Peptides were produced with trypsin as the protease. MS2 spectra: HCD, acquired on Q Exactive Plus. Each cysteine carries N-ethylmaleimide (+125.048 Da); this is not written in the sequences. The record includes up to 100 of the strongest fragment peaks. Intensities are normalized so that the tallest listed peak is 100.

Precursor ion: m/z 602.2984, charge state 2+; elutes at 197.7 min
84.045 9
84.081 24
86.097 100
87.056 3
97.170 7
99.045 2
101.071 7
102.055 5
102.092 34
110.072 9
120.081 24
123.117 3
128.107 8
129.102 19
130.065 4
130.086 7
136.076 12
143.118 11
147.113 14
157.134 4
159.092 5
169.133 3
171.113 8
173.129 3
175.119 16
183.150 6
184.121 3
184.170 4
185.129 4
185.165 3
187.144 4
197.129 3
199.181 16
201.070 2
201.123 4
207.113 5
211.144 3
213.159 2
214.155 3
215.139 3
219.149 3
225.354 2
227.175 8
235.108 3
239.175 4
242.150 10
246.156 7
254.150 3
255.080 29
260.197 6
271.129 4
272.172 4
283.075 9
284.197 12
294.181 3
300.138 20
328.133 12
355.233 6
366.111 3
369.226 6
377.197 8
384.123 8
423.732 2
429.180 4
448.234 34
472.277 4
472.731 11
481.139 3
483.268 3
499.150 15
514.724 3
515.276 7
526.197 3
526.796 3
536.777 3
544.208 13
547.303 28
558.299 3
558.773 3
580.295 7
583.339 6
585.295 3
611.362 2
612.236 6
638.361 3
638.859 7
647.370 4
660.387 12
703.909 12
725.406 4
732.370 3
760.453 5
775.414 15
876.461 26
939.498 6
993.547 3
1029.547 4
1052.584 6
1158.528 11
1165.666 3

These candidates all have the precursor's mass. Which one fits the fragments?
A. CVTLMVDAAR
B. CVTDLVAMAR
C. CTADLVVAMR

Select B (CVTDLVAMAR). Looking at matched b and y ions, we get 6 for A, 11 for B and 2 for C.

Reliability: high, 99%
Ions assigned: imm L/I at 86.097, y4 at 448.234, y5 at 547.303, y8 at 876.461, a2 at 300.138, y1 at 175.119, y7 at 775.414, b4 at 544.208, internal LVA at 284.197, y6 at 660.387, b2 at 328.133, y3 at 377.197, y2 at 246.156, b3 at 429.180, b4-18 at 526.197, a1 at 201.070